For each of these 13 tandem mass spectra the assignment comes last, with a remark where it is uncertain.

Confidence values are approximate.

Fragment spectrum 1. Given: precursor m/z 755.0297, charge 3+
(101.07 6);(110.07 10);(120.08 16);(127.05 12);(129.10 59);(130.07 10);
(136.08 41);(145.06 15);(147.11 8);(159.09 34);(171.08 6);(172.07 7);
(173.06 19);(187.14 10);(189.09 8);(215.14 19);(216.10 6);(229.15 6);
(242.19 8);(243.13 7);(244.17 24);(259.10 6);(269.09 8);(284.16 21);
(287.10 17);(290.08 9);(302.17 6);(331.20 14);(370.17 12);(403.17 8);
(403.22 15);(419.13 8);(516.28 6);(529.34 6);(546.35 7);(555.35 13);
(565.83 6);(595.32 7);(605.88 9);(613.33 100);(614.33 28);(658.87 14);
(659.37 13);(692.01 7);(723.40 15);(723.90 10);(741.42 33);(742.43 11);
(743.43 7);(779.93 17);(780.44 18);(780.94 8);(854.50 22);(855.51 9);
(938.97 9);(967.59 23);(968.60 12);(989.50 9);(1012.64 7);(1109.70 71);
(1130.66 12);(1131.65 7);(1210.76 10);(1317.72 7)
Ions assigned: y1 (147.11), y5 (595.32), y7 (967.59), y8 (1130.66), y8(2+) (565.83), y11(2+) (723.90), y12(2+) (780.44), y1-H2O (129.10), a1 (101.07), a2 (215.14), imm F (120.08), imm Y (136.08), y7 13C (968.60), y8 13C (1131.65)
Proposed peptide: KNAYVKLMANYY(ph)EFSLTK (prob. 0.80) or KNAYVKLMANY(ph)YEFSLTK (prob. 0.05)
These differ only in where the modification sits.
Neutral mass: 2262.067 Da

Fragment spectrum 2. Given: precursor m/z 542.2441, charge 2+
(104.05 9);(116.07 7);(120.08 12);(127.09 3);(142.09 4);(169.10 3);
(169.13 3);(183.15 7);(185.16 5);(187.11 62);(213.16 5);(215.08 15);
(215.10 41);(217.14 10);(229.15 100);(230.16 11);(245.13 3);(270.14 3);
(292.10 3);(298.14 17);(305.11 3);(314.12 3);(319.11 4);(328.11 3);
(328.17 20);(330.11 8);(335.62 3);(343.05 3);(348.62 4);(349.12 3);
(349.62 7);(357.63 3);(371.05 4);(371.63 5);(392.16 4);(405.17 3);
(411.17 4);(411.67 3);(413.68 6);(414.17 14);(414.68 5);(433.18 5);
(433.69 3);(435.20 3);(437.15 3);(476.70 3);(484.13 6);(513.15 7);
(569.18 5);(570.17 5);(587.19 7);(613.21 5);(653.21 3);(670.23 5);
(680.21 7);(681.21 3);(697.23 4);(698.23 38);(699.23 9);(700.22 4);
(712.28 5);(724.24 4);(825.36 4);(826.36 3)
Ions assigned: nothing assigned
Proposed peptide: not identified
Neutral mass: 1082.474 Da

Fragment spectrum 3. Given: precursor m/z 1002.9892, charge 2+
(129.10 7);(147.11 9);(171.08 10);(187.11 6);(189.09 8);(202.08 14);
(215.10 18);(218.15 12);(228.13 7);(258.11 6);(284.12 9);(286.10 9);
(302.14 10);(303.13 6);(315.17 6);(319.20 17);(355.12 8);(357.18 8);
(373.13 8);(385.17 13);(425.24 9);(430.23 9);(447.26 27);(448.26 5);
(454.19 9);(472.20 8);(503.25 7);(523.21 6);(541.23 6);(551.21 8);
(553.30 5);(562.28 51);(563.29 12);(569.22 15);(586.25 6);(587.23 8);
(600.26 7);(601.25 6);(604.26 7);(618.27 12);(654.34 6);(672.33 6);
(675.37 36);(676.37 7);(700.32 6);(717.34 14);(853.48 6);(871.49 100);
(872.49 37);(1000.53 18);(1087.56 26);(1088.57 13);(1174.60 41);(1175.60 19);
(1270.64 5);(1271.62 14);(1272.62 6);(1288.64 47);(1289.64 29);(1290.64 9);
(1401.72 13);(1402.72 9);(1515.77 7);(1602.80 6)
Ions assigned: nothing assigned
Proposed peptide: unknown
Neutral mass: 2003.964 Da

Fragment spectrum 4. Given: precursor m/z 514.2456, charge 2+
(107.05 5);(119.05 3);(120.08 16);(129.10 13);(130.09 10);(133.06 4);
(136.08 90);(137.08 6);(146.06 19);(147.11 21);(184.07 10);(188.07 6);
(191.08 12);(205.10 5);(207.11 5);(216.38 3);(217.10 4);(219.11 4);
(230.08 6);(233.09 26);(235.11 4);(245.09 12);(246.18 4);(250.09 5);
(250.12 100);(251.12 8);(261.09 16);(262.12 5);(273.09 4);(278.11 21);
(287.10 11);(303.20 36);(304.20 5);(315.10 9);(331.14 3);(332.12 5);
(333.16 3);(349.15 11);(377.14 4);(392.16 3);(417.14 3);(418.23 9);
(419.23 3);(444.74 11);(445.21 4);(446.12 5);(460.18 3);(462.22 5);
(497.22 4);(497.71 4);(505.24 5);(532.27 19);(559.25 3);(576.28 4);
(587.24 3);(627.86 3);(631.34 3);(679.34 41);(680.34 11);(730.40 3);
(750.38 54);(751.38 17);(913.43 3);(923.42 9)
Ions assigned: nothing assigned
Proposed peptide: no peptide assigned
Neutral mass: 1026.477 Da

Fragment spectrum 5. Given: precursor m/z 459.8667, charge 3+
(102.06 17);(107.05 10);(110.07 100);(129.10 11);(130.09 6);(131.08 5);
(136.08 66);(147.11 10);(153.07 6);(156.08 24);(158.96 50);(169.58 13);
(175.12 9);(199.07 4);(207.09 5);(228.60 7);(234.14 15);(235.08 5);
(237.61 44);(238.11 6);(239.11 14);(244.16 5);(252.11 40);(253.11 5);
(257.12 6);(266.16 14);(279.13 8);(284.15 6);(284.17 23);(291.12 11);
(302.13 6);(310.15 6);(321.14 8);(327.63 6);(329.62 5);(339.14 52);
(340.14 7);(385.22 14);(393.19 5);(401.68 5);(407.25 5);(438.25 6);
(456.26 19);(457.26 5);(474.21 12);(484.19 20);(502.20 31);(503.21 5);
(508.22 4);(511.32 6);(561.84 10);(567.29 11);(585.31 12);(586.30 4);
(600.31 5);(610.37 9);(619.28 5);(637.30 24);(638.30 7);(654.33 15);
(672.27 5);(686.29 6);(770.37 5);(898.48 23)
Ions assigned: y1 (147.11), y3 (456.26), y7 (898.48), y9(2+) (561.84), y10(2+) (610.37), b2 (158.96), y3-H2O (438.25), y8-H3PO4(2+) (484.19), b3-H2O (238.11), b7-H3PO4(2+) (284.17), y3 13C (457.26)
Proposed peptide: ASPGS(ph)GKEKT(ph)QK (prob. 0.90) or AS(ph)PGSGKEKT(ph)QK (prob. 0.05)
These differ only in where the modification sits.
Molecular formula: C50H90N16O25P2
Neutral mass: 1376.578 Da

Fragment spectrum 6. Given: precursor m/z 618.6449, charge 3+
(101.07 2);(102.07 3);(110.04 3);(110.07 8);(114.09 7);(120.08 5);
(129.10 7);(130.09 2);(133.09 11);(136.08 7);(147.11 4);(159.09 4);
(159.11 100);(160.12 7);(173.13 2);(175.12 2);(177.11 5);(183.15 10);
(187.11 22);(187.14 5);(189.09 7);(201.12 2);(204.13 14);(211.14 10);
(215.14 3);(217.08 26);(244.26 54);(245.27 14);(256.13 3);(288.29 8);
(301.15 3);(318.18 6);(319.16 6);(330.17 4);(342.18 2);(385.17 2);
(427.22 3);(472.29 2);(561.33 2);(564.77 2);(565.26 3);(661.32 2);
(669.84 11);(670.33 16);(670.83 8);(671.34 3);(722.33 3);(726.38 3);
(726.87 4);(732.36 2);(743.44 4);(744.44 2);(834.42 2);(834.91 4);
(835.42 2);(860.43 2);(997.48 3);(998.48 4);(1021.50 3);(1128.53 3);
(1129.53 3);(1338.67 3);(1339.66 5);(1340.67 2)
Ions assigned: y1 (147.11), y3 (385.17), y4 (472.29), y6 (722.33), y9 (1021.50), y13(2+) (726.87), b7 (732.36), y1-H2O (129.10), y5-H3PO4(2+) (244.26), b2-NH3 (183.15), imm H (110.07)
Proposed peptide: AKISGC(cam)DVVLSHLSS(ph)AK via the M+2 peak (prob. 0.65) or AKISGC(cam)DVVLSHLS(ph)SAK via the M+2 peak (prob. 0.30)
These differ only in where the modification sits.
Neutral mass: 1852.913 Da (M+2 peak)

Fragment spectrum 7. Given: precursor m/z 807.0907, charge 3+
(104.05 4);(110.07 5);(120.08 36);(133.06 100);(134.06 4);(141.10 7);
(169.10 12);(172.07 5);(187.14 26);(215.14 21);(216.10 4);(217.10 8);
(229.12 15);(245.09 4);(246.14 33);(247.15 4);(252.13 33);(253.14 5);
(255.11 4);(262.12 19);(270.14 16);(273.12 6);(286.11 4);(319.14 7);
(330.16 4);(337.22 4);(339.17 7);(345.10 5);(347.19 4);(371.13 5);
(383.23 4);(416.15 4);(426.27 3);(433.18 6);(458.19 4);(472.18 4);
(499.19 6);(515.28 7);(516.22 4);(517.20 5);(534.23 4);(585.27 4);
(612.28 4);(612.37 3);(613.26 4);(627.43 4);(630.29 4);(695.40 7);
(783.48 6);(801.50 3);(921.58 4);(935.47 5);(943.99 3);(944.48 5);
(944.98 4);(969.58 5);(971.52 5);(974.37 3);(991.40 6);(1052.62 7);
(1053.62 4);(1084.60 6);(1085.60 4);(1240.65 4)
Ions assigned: nothing assigned
Proposed peptide: unidentified
Neutral mass: 2418.250 Da

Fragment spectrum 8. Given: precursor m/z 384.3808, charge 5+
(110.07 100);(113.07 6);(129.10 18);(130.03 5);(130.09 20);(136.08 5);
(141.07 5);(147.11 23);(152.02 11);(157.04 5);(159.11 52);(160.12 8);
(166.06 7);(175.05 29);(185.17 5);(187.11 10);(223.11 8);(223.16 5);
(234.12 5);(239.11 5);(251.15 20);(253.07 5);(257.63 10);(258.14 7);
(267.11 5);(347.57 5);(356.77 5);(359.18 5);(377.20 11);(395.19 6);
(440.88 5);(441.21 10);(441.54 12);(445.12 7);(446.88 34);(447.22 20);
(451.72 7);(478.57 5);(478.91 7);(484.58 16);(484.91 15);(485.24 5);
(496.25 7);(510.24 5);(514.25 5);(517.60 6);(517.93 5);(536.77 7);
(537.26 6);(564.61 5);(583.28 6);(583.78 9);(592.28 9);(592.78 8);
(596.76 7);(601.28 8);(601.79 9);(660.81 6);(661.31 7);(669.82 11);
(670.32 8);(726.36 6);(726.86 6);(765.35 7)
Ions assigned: nothing assigned
Proposed peptide: unknown
Neutral mass: 1916.868 Da

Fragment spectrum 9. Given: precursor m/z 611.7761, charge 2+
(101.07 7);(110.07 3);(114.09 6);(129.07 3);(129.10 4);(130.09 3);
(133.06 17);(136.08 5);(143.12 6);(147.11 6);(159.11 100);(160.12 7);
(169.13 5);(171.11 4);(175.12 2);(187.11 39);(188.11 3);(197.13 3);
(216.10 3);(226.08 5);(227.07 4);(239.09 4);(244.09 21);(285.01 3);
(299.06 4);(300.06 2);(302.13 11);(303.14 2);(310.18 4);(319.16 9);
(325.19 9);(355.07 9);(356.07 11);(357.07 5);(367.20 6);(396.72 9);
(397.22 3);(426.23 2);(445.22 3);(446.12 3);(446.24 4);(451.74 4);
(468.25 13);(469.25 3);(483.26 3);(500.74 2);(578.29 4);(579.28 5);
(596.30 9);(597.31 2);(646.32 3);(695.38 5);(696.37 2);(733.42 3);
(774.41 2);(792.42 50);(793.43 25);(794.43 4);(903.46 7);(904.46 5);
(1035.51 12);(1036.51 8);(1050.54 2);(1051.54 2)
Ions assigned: nothing assigned
Proposed peptide: none found
Neutral mass: 1221.538 Da

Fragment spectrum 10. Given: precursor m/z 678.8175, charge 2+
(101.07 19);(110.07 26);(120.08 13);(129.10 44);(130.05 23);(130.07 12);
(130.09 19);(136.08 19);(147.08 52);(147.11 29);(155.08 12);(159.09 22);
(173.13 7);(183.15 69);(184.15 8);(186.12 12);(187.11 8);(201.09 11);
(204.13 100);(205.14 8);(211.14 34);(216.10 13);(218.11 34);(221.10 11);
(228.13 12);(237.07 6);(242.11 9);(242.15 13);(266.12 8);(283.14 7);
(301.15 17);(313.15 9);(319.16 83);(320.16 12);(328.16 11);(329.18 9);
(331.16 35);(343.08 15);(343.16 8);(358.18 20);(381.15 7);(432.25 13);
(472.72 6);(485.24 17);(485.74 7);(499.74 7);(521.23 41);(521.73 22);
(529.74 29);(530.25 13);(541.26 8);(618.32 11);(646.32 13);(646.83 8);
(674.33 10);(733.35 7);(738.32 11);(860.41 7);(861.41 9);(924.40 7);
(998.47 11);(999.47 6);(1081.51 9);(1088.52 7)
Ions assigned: y1 (147.08), y2 (218.11), y3 (331.16), y5 (618.32), y6 (861.41), y7 (998.47), y7(2+) (499.74), b3 (358.18), b5 (738.32), y1-H2O (129.10), y2-NH3 (201.09), y3-H2O (313.15), b2-NH3 (242.15), imm H (110.07), y7 13C (999.47)
Proposed peptide: Q(deam)EVHY(ph)RMLAK via the M+1 peak (prob. 0.90)
Molecular formula: C56H91N16O19PS
Neutral mass: 1355.620 Da (M+1 peak)

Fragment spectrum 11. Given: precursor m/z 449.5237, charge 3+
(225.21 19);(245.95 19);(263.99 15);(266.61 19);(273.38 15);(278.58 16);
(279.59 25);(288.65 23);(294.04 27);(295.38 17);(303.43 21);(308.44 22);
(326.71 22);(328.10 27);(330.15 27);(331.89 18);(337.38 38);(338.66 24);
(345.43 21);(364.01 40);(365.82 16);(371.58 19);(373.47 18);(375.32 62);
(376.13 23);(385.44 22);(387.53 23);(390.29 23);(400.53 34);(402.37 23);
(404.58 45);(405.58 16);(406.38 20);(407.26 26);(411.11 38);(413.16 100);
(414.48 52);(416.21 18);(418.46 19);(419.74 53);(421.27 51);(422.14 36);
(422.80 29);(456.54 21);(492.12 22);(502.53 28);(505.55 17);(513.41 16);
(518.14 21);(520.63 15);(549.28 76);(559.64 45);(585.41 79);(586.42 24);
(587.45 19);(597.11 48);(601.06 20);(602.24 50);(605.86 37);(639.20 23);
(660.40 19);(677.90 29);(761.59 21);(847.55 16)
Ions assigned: b8(3+) (400.53), b6-H3PO4(2+) (413.16), a3 (411.11), y2 or b4(2+) (294.04), p-H3PO4(3+) (416.21)
Proposed peptide: T(ph)EQM(ox)RT(ph)KFK via the M+2 peak (prob. 0.98)
Molecular formula: C50H87N15O22P2S
Neutral mass: 1345.549 Da (M+2 peak)

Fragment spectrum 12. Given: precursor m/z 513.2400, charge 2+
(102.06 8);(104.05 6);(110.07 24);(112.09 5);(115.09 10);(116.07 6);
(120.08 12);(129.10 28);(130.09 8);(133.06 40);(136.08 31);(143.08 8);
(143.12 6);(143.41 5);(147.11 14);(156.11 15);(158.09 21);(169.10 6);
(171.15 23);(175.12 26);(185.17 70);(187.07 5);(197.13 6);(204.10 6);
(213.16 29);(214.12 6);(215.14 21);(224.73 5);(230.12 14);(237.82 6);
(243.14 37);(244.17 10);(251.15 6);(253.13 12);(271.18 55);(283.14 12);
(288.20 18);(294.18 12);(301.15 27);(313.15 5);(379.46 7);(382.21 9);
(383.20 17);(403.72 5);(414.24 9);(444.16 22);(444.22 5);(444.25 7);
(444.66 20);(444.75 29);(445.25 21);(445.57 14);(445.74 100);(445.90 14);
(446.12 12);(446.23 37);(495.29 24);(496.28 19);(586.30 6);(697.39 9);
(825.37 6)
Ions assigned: nothing assigned
Proposed peptide: no reliable match
Neutral mass: 1024.465 Da

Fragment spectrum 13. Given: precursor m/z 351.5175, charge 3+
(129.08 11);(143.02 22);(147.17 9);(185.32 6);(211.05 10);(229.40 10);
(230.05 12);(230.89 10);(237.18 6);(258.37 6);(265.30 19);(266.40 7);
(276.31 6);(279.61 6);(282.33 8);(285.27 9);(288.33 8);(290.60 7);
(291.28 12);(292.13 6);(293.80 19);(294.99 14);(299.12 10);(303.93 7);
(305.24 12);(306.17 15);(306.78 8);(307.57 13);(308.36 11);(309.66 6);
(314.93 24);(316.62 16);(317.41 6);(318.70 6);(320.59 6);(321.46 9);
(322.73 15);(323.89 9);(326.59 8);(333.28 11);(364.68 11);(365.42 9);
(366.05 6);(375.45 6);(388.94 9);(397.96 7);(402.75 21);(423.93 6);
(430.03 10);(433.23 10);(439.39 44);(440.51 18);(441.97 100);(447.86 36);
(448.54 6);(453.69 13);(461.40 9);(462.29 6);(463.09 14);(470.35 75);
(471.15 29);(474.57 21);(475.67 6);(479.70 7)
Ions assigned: y1 (147.17), y7(2+) (441.97), b2 (299.12), b7(2+) (453.69)
Proposed peptide: (ac)-QKLS(ph)VLDK (prob. 0.90)
Molecular formula: C43H78N11O17P
Neutral mass: 1051.531 Da

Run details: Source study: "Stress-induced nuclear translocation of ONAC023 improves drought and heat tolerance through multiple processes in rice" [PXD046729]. Material from Oryza sativa was analysed. The mass spectrometer was LTQ Orbitrap Velos. Expect fragment mass errors of up to 0.5 m/z.